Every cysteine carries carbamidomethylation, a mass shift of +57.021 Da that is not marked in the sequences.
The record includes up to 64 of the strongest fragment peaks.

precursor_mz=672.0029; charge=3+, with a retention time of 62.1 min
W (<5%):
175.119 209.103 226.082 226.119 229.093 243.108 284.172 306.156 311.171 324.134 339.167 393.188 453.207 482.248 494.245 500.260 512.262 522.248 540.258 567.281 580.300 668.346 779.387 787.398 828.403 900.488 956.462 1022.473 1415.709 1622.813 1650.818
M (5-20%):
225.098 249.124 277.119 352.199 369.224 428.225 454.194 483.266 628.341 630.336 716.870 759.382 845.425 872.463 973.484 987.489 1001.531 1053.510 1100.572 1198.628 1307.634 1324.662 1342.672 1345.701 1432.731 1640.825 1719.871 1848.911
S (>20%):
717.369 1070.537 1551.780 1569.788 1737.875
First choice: FEPAHSFKPQQSFNPPR
Confidence: confident, 99%
Modifications: none
Formula: C93H132N26O25
Theoretical neutral mass: 2012.9857 Da
Precursor mass error: +0.6 ppm
Explained intensity: 74%
Protein: Protein FAM154B (g.17427, A0A1B6FNK7)
Residues: 178-194
Observed mass: 2012.987 Da
Ions assigned: y1 at 175.119, internal AH at 209.103, internal HS at 225.098, internal PQ at 226.119, a2 at 249.124, b2 at 277.119, internal PAH at 306.156, y3-NH3 at 352.199, y3 at 369.224, internal PAHS at 393.188, y4 at 483.266, internal HSFK at 500.260, internal PAHSF at 540.258, y5 at 630.336, internal PAHSFK at 668.346, y12(2+) at 716.870, y6 at 717.369, y7-NH3 at 828.403, y7 at 845.425, y8-NH3 at 956.462, y8 at 973.484, y9-NH3 at 1053.510, y9 at 1070.537, y10 at 1198.628, y11 at 1345.701, y12-NH3 at 1415.709, y12 at 1432.731, y13-H2O at 1551.780, y13 at 1569.788, y14-H2O at 1622.813, y14 at 1640.825, y15-H2O at 1719.871, y15 at 1737.875, y16-H2O at 1848.911

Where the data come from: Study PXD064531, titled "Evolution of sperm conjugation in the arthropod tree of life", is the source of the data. The sample: organism: Cuerna striata; material: spermatostyles (pooled from several males); extract: SDS-PAGE gel slice, in-gel tryptic digest; fraction: gel slice 2. Cleaved with trypsin. Instrument: Orbitrap Fusion Lumos.